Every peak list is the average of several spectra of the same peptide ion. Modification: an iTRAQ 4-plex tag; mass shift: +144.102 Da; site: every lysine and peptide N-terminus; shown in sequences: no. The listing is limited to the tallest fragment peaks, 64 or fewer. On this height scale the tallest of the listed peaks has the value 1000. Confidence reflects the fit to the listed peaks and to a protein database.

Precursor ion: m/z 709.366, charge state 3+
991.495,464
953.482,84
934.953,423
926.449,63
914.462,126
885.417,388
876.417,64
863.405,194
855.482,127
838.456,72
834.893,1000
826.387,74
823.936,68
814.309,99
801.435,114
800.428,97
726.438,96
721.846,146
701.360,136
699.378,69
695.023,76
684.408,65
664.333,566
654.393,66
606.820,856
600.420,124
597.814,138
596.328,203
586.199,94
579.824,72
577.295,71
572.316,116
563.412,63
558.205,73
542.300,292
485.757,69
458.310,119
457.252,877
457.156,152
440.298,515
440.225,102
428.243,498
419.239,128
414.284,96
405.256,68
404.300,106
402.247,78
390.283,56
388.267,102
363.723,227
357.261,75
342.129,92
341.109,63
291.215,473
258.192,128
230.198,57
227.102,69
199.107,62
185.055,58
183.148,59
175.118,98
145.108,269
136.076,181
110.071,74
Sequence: LVTPEDDELDELRPGQR
Posterior probability: 99%
Modifications: only the fixed ones | Elemental formula: C87[13C]3H148N25[15N]O33 | Calculated monoisotopic mass: 2125.0773 Da | Intensity explained: 71% | Order taken from the database: P4-E5, L12-R13, P14-Q16
Ions assigned:
991.495,464 <unknown>
953.482,84 <y8-NH3>
934.953,423 <y16(2+)>
926.449,63 <y16-NH3(2+)>
914.462,126 <b7>
885.417,388 <y15(2+)>
876.417,64 <y15-H2O(2+)>
863.405,194 <unknown>
855.482,127 <y7>
838.456,72 <y7-NH3>
834.893,1000 <y14(2+)>
826.387,74 <unknown>
823.936,68 <unknown>
814.309,99 <unknown>
801.435,114 <unknown>
800.428,97 <unknown>
726.438,96 <y6>
721.846,146 <y12(2+)>
701.360,136 <unknown>
699.378,69 <unknown>
695.023,76 <unknown>
684.408,65 <b5>
664.333,566 <y11(2+)>
654.393,66 <unknown>
606.820,856 <y10(2+)>
600.420,124 <unknown>
597.814,138 <y10-H2O(2+)>
596.328,203 <y5-NH3>
586.199,94 <int. PEDDE>
579.824,72 <unknown>
577.295,71 <unknown>
572.316,116 <unknown>
563.412,63 <unknown>
558.205,73 <unknown>
542.300,292 <y9(2+)>
485.757,69 <y8(2+)>
458.310,119 <b3>
457.252,877 <y4>
457.156,152 <int. PEDD>
440.298,515 <b3-H2O>
440.225,102 <y4-NH3>
428.243,498 <y7(2+)>
419.239,128 <y7-H2O(2+)>
414.284,96 <unknown>
405.256,68 <unknown>
404.300,106 <unknown>
402.247,78 <unknown>
390.283,56 <unknown>
388.267,102 <unknown>
363.723,227 <y6(2+)>
357.261,75 <b2>
342.129,92 <int. PED>
341.109,63 <unknown>
291.215,473 <unknown>
258.192,128 <b1>
230.198,57 <a1>
227.102,69 <int. PE>
199.107,62 <int. TP>
185.055,58 <unknown>
183.148,59 <unknown>
175.118,98 <y1>
145.108,269 <whole tag>
136.076,181 <unknown>
110.071,74 <unknown>

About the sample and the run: The material is from Plasmodium falciparum. The peptide ions were fragmented by HCD.